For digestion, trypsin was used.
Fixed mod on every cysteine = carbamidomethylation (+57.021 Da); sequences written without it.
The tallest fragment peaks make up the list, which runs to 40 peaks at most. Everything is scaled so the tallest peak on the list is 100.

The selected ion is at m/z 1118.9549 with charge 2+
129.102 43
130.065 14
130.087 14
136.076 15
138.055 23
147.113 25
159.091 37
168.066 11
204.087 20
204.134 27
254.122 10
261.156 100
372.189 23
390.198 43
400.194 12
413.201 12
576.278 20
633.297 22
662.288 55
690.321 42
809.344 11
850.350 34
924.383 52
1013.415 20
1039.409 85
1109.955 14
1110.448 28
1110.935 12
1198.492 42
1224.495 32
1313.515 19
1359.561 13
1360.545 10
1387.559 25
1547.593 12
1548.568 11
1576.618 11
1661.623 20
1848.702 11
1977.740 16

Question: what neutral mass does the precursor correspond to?
Mass (neutral) 2235.895 Da, computed as (m/z − 1.00728) × 2.

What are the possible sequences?
(ac)-SGGRFDFDDGGAYCGGWEGGK
Match probability: 99%

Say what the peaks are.
129.102 = y1-H2O, 130.087 = y1-NH3, 136.076 = immonium Y, 147.113 = y1, 159.091 = immonium W, 204.134 = y2, 261.156 = y3, 372.189 = y4-H2O, 390.198 = y4, 400.194 = b4, 576.278 = y5, 633.297 = y6, 662.288 = b6, 690.321 = y7, 850.350 = y8, 924.383 = b8, 1013.415 = y9, 1039.409 = b9, 1109.955 = precursor-H2O(2+), 1110.448 = precursor-NH3(2+), 1198.492 = y12, 1224.495 = b12, 1313.515 = y13, 1359.561 = a13, 1387.559 = b13, 1547.593 = b14, 1661.623 = b16

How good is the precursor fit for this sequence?
Calc. m/z 1118.9531, error +1.6 ppm.

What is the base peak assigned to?
Ion y3 is the peak at m/z 261.156: the last 3 residues (GGK), charge 1+.